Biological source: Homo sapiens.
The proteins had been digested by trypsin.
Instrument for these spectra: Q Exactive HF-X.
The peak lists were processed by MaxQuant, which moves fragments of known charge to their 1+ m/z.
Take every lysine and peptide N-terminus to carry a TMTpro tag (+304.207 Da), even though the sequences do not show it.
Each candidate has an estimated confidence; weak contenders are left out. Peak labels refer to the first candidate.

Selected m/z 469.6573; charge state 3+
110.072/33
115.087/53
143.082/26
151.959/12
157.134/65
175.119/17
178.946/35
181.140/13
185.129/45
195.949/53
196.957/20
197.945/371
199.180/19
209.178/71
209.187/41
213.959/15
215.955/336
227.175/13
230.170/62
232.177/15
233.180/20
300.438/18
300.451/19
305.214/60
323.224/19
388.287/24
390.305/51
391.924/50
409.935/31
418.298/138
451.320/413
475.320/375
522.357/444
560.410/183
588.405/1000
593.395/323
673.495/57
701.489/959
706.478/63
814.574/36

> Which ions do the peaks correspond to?
y1 +K	451.32
y2 +A	522.36
y3 +A	593.40
y4 +L	706.48
b1 +I	418.30
b2 +G	475.32
b3 +L	588.41
b4 +L	701.49
b5 +L	814.57
a1	390.31
a3	560.41
a4	673.50
internal-AA-CO	115.09
internal-AA	143.08
internal-LA-CO	157.13
internal-LA	185.13
internal-LL-CO	199.18
internal-LL	227.18
whole tag	305.21

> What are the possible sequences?
IGLLLAAK (0.99)